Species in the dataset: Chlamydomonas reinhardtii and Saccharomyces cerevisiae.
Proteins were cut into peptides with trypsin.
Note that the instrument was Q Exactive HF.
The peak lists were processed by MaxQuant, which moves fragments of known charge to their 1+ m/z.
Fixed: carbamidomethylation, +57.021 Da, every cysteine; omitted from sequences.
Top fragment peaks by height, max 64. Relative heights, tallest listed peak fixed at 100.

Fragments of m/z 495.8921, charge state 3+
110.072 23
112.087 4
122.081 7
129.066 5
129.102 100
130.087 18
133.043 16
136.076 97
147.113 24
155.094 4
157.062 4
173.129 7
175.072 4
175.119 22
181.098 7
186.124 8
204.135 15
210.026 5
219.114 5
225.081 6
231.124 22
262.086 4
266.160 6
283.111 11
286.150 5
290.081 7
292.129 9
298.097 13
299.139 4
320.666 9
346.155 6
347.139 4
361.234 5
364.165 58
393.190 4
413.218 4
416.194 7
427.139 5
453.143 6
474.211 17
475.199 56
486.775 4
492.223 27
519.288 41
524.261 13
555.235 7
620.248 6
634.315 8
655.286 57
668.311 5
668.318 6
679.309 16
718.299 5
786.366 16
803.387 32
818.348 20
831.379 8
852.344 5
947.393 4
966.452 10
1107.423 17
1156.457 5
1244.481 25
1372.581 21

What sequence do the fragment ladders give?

A precursor at m/z 495.8921 with charge 3+ means a neutral mass of 1484.654 Da.

y ladder, read from the C-terminal end, beginning with water plus a proton (19.018):
y1 147.113: +128.095 = K
y2 204.135: +57.022 = G
y3 364.165: +160.030 = C(+57.02)
y4 492.223: +128.058 = Q
y5 655.286: +163.063 = Y
y6 818.348: +163.062 = Y
y7 947.393: +129.045 = E
y8 1107.423: +160.030 = C(+57.02)
y9 1244.481: +137.058 = H
y10 1372.581: +128.100 = K
MH+ - last y ion: 113.08 = L/I

b ions read from the N-terminal end; the starting point is a proton (1.007):
b? 668.318: +667.311 = a gap, not read here
b? 831.379: +163.061 = Y

The spectrum is assigned to IKHCEYYQCGK, calculated mass 1484.654 Da. The masses do not tell L from I, so that choice is not read from the ladders.

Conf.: firm
Peak annotations: y1 (147.11), y2 (204.14), y3 (364.17), y4 (492.22), y5 (655.29), y6 (818.35), y7 (947.39), y8 (1107.42), y9 (1244.48), y10 (1372.58), b5 (668.32), b6 (831.38), b6++ (416.19), y1-H2O (129.10), y1-NH3 (130.09), y2-H2O (186.12), y3-H2O (346.16), y3-NH3 (347.14), y4-H2O (474.21), y4-NH3 (475.20), b3-H2O (361.23), a6 (803.39), int(CE-CO) (262.09), int(KH) (266.16), int(CE) (290.08), int(YQ) (292.13), int(HC) (298.10), int(HCE) (427.14), int(CEY) (453.14), int(KHCE) (555.24), imm. H (110.07), imm. C(cam) (133.04), imm. Y (136.08)